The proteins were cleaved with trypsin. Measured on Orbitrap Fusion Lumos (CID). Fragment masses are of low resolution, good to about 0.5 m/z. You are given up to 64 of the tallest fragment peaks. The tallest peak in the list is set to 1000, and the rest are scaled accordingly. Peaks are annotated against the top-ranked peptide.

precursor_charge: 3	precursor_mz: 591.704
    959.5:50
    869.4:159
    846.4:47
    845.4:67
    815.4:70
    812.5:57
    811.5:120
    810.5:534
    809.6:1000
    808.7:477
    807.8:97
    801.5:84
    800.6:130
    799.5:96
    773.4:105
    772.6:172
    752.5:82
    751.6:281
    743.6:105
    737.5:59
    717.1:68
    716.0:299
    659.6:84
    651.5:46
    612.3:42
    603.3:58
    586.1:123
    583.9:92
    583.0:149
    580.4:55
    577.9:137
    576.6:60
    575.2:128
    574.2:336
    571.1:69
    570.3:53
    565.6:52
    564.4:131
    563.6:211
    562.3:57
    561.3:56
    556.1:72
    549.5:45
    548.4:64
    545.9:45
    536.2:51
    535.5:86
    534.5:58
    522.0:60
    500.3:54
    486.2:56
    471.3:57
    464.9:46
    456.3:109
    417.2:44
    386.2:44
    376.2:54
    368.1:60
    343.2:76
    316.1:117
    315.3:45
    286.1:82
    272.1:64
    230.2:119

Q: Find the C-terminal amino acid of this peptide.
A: The residue is arginine (R).

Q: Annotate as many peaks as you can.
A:
  272.1 y2 +PR
  815.4 y4 +WK[TMT6plex]
  464.9 y5^2+ +L
  522.0 y6^2+ +N
  659.6 y8^2+ +FQ
  716.0 y9^2+ +L
  343.2 b1 +[TMT6plex]-L
  456.3 b2 +L
  603.3 b3 +F
  845.4 b5 +QN
  751.6 b8^2+ +LWK[TMT6plex]

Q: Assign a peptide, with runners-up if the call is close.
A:
1. [TMT6plex]-LLFQNLWK[TMT6plex]PR (99%)

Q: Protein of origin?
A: Eukaryotic translation initiation factor 4E type 2 (EIF4E2, O60573, Homo sapiens), residues 232 to 241 (not unique: other genes encoding it, 1).

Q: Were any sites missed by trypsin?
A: Zero missed sites.